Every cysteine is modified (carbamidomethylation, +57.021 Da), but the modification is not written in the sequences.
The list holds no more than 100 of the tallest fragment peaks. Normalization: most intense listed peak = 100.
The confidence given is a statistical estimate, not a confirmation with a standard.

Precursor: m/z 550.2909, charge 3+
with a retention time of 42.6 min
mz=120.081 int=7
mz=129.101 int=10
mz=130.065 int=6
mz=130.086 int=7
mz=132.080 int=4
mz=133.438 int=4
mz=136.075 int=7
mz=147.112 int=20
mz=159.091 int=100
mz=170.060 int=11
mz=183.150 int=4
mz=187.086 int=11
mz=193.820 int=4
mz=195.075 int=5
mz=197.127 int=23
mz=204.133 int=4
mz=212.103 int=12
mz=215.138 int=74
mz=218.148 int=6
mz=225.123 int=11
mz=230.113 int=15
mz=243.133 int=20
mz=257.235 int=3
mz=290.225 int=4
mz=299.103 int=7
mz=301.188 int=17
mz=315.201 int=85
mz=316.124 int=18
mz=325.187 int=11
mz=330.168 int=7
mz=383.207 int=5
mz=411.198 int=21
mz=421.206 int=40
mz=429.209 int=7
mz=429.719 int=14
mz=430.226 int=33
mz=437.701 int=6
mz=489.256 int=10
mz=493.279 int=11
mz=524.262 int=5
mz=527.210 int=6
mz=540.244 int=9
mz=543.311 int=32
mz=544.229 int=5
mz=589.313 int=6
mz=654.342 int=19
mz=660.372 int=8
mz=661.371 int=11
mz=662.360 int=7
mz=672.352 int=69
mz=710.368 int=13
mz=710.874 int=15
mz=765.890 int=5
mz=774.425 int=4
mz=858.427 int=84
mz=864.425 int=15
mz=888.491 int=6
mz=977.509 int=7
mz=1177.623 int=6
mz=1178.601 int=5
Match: TQLESLISDKLCGGK
Reliability: 0.99
Also possible: nothing close
Modifications: only the fixed ones | Formula: C69H121N19O25S | Monoisotopic mass: 1647.8502 Da | Precursor mass error: +0.4 ppm | Matched intensity: 34% | Backbone bonds with an ion: 7 of 14 | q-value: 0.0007 | Protein: Cytoplasmic FMR1-interacting protein homolog (gex-2, O44518) | Measured neutral mass: 1647.851 Da
Ion assignments:
y1-H2O	129.101
y1-NH3	130.086
y1	147.112
y2	204.133
b2-H2O	212.103
b2	230.113
a3	315.201
b3-H2O	325.187
y9(2+)	489.256
y11(2+)	589.313
b6-H2O	654.342
y6	662.360
b6	672.352
y13(2+)	710.368
y13(2+) isotope	710.874
y14-NH3(2+)	765.890
y8	864.425
y9	977.509
y11	1177.623

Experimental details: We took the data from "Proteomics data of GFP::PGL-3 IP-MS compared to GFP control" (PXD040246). The sample derives from Caenorhabditis elegans. The sample: material: embryos; treatment: heat stress (26 °C); extract: GFP-Trap immunoprecipitation. Digestion of the proteins employed trypsin. MS instrument: Orbitrap Exploris 480 | fragmentation: HCD.